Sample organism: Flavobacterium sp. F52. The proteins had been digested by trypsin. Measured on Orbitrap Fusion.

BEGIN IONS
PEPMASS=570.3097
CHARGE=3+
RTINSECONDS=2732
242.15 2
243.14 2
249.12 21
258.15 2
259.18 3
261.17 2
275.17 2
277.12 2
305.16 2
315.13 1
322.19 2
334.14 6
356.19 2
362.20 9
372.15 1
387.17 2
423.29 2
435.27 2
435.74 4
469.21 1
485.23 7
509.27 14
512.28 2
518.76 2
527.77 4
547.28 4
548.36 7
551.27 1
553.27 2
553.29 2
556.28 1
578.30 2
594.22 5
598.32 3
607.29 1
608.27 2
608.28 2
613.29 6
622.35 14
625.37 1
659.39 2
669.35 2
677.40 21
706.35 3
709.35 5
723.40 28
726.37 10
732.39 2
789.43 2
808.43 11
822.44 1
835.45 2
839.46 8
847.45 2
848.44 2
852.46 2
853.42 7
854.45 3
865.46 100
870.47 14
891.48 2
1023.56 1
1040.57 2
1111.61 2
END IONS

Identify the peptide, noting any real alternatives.
INQELAGLFTLFSQK
Confidence: firm

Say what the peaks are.
723.40 is y6, 870.47 is y7, 622.35 is y5, 509.27 is y4, 726.37 is b7, 362.20 is y3, 839.46 is b8, 485.23 is b4, 709.35 is b7-NH3, 435.74 is y7++, 598.32 is b5, 732.39 is y13-H2O++, 1040.57 is y9, 512.28 is y9-NH3++, 789.43 is y14-H2O++, 669.35 is b6, 275.17 is y2, 852.46 is y7-H2O, 1111.61 is y10, 242.15 is LAG internal, 258.15 is y2-NH3, 356.19 is b3, 822.44 is b8-NH3, 1023.56 is y9-NH3, 372.15 is NQE internal